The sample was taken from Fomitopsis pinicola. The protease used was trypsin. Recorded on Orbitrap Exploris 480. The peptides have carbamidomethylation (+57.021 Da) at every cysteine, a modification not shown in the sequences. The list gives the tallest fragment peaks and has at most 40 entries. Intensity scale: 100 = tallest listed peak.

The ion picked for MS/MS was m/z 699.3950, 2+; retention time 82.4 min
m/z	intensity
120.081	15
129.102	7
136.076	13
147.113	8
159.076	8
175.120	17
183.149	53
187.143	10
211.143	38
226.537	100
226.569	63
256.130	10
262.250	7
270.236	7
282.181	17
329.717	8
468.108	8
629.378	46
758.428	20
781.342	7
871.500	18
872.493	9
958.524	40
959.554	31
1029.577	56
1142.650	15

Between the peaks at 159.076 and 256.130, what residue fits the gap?
The interval measures 97.054 and matches proline (P), residue mass 97.053.

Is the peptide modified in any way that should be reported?
No, nothing to report.

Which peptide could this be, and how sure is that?
SAPLASLEPIMLR
Confidence: high

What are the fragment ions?
m/z 175.120: y1
m/z 629.378: y5
m/z 758.428: y6
m/z 871.500: y7
m/z 958.524: y8
m/z 1029.577: y9
m/z 1142.650: y10
m/z 159.076: b2
m/z 256.130: b3
m/z 282.181: internal APL

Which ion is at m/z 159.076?
m/z 159.076 is labelled b2, which refers to the first 2 residues (SA), charge 1+.

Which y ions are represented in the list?
y1, y5, y6, y7, y8, y9 and y10.